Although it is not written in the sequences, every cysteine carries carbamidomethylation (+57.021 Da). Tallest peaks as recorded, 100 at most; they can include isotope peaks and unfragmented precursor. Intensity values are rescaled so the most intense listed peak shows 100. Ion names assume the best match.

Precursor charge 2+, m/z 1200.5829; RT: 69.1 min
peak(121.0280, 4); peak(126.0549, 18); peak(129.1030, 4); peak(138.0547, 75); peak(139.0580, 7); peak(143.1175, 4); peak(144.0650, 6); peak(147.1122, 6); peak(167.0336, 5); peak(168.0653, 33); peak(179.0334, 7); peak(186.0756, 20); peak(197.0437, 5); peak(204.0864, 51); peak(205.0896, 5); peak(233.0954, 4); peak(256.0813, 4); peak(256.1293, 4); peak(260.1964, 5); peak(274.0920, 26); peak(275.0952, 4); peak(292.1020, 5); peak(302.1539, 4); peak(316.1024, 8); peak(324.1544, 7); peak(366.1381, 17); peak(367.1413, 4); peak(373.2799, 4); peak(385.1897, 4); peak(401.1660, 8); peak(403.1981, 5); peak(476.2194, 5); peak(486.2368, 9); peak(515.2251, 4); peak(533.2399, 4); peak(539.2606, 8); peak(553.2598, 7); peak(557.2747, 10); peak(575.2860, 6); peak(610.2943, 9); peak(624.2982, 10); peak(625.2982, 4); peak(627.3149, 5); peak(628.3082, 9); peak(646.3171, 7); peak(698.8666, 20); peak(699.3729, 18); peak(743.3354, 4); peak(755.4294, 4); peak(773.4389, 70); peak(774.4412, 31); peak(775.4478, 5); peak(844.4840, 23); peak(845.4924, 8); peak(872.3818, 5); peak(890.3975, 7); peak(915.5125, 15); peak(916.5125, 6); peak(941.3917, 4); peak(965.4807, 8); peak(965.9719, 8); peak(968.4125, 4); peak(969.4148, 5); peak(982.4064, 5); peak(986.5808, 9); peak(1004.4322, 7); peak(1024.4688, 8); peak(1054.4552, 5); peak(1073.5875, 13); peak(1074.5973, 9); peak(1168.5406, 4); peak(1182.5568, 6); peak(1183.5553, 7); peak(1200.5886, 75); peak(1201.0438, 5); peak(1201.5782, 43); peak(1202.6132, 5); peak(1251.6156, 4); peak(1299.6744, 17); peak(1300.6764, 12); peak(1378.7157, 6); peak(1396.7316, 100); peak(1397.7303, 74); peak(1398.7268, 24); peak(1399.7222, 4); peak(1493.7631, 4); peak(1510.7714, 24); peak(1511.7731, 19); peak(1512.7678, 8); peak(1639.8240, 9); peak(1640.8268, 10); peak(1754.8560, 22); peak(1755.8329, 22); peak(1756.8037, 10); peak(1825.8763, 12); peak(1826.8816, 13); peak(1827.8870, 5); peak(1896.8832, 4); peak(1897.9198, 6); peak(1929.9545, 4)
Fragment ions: 147.1122: y1, 260.1964: y2, 373.2799: y3, 773.4389: y7, 844.4840: y8, 915.5125: y9, 1073.5875: y11, 1202.6132: y12, 1299.6744: y13, 1396.7316: y14, 698.8666: y14++, 1510.7714: y15, 1639.8240: y16, 1754.8560: y17, 1825.8763: y18, 1896.8832: y19, 302.1539: b3, 403.1981: b4, 575.2860: b6, 646.3171: b7, 890.3975: b9, 1004.4322: b10, 129.1030: y1-H2O, 755.4294: y7-H2O, 1378.7157: y14-H2O, 1493.7631: y15-NH3, 385.1897: b4-H2O, 486.2368: b5-H2O, 557.2747: b6-H2O, 628.3082: b7-H2O, 743.3354: b8-H2O, 872.3818: b9-H2O, 143.1175: a2, 233.0954: internal MT, 324.1544: internal PPE, 401.1660: internal PTSD, 553.2598: internal PPESAA, 699.3729: y14++ isotope, 774.4412: y7 isotope, 775.4478: y7 2nd isotope, 845.4924: y8 isotope, 916.5125: y9 isotope, 1074.5973: y11 isotope, 1300.6764: y13 isotope, 1397.7303: y14 isotope, 1398.7268: y14 2nd isotope, 1399.7222: y14 3rd isotope, 1511.7731: y15 isotope, 1512.7678: y15 2nd isotope, 1640.8268: y16 isotope, 1826.8816: y18 isotope, 1827.8870: y18 2nd isotope
Peptide: GIMTTAAN(+0.98)ENPPESAAAPTSDLLK
Certainty: 99%
Lower-ranked matches: -
Molecular formula: C101H166N26O39S | Theoretical neutral mass: 2399.1526 Da | Explained intensity: 55% | Backbone bonds with an ion: 17 of 23 | Observed mass: 2399.151 Da

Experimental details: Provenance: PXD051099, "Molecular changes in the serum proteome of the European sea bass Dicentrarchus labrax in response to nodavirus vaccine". In terms of species, the sample is from Dicentrarchus labrax. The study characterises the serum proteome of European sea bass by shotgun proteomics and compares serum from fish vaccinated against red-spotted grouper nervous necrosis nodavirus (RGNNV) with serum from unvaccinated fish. Protease used: trypsin. MS instrument: Orbitrap Exploris 480.